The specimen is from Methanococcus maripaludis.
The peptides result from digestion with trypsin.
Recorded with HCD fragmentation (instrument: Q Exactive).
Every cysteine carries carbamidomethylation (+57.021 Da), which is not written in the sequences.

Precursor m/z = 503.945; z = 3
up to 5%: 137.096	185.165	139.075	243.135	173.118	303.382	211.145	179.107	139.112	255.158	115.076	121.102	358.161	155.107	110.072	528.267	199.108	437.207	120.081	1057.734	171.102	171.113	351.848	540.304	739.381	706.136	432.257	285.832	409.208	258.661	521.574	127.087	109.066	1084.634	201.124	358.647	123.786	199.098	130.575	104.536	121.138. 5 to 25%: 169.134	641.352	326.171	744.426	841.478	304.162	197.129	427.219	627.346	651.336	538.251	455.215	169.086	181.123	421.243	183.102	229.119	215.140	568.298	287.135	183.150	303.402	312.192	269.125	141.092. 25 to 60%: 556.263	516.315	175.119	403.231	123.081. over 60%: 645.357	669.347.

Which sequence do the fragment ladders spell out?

The precursor m/z of 503.945 at charge 3+ translates to a neutral mass of 1508.813 Da.

The y series is read from the C-terminus and starts from water plus a proton (19.018):
y1 175.119: +156.101 = R
y2 304.162: +129.043 = E
y3 403.231: +99.069 = V
y4 516.315: +113.084 = L/I
y5 645.357: +129.042 = E
y6 744.426: +99.069 = V
y7 841.478: +97.052 = P
Subtracting the last y ion from MH+: 668.34 = an unresolved gap

Reading from the N-terminal end, the b series starts at a proton (1.007):
b2 199.108: +198.101 = possibly P + T
b3 312.192: +113.084 = L/I
b4 427.219: +115.027 = D
b5 556.263: +129.044 = E
b6 669.347: +113.084 = L/I

That gives (198.101 Da)LDELPVELVER; these steps do not settle the rest. I and L are not distinguished.

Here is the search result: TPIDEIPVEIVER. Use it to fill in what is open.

198.101 = TP (calculated 198.100)
Its calculated mass is 1508.809 Da, and the precursor gives 1508.813.

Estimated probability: 0.99
Peak identities: 169.134 is int PV-CO | 171.113 is a2 | 175.119 is y1 | 183.150 is int PI-CO | 197.129 is int PV | 199.108 is b2 | 201.124 is int ID-CO | 211.145 is int PI | 215.140 is int EI-CO | 229.119 is int ID | 243.135 is int EI | 258.661 is y4^2 | 287.135 is y2-NH3 | 304.162 is y2 | 312.192 is b3 | 326.171 is int PID | 358.161 is int IDE | 403.231 is y3 | 409.208 is b4-H2O | 421.243 is y7^2 | 427.219 is b4 | 455.215 is int PIDE | 516.315 is y4 | 528.267 is a5 | 538.251 is b5-H2O | 556.263 is b5 | 568.298 is int PIDEI | 627.346 is y5-H2O | 641.352 is a6 | 645.357 is y5 | 651.336 is b6-H2O | 669.347 is b6 | 744.426 is y6 | 841.478 is y7